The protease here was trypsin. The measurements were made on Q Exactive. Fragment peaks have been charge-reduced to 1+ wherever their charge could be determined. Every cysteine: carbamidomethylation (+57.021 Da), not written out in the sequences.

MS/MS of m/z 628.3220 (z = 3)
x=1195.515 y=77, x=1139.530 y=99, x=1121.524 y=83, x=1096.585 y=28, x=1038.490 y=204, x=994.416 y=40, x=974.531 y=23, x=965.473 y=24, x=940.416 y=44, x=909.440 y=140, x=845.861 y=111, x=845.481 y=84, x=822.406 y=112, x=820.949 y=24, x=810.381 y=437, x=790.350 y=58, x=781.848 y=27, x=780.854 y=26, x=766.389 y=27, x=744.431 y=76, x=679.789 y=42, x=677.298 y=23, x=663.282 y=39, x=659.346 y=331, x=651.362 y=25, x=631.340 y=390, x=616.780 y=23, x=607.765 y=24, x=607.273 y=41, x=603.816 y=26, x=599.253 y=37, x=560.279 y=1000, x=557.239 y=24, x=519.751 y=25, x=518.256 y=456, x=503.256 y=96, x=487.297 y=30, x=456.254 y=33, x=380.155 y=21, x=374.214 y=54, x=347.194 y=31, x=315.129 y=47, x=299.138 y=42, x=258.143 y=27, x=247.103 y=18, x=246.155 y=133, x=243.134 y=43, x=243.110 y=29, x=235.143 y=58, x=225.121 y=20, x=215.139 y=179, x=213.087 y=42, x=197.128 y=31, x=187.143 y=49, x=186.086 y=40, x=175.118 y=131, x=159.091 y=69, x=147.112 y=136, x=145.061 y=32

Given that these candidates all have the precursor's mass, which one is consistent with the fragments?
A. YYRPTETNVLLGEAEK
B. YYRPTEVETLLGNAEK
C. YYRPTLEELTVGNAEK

The answer is B, YYRPTEVETLLGNAEK. Ion matches (b and y): 3 for A, 12 for B and 3 for C.

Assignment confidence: 0.99
Assigned peaks: 147.112 (y1) | 347.194 (y3) | 518.256 (y5) | 631.340 (y6) | 744.431 (y7) | 845.481 (y8) | 974.531 (y9) | 810.381 (b6) | 909.440 (b7) | 1038.490 (b8) | 519.751 (b8 2+) | 1139.530 (b9) | 258.143 (y2-H2O) | 1121.524 (b9-H2O) | 299.138 (a2) | 243.110 (GNA internal) | 315.129 (NAE internal)